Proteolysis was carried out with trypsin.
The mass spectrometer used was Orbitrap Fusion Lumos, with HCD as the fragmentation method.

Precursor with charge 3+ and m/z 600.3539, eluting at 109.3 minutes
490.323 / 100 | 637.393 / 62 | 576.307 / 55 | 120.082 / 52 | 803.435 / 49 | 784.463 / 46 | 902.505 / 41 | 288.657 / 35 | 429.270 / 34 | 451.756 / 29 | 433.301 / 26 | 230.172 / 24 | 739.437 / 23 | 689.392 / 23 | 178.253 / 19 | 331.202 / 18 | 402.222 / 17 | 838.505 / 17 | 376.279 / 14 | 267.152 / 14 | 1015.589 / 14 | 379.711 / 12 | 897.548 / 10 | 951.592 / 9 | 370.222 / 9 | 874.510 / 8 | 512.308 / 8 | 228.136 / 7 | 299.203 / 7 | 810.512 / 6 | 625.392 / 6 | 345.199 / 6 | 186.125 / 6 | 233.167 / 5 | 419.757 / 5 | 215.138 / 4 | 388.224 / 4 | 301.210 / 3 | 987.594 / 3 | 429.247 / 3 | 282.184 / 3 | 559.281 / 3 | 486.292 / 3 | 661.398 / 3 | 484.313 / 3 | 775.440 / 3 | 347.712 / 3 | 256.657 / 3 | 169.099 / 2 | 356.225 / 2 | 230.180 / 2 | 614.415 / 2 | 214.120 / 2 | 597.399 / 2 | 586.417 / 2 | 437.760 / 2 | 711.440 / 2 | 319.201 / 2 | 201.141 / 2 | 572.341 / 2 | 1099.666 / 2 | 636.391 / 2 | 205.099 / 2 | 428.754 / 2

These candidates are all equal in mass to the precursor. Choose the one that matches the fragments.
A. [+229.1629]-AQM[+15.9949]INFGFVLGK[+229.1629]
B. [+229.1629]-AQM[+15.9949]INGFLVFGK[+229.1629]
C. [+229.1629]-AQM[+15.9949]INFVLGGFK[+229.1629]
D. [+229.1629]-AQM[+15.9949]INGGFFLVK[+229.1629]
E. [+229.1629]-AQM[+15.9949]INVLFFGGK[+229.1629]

Selected: E, [+229.1629]-AQM[+15.9949]INVLFFGGK[+229.1629].

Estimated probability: 99%
Fragment assignments: immonium F at 120.082, int. NV-CO at 186.125, int. FG at 205.099, int. NV at 214.120, int. IN at 228.136, whole tag at 230.172, b_1 at 301.210, y_4²⁺ at 319.201, y_1 at 376.279, b_2 at 429.270, y_2 at 433.301, y_3 at 490.323, b_3-CH4SO at 512.308, b_3-NH3 at 559.281, b_3 at 576.307, b_4-CH4SO at 625.392, y_4 at 637.393, a_4 at 661.398, b_4 at 689.392, b_5-CH4SO at 739.437, a_5 at 775.440, y_5 at 784.463, b_5 at 803.435, b_6-CH4SO at 838.505, a_6 at 874.510, y_6 at 897.548, b_6 at 902.505, b_7-CH4SO at 951.592, a_7 at 987.594, b_7 at 1015.589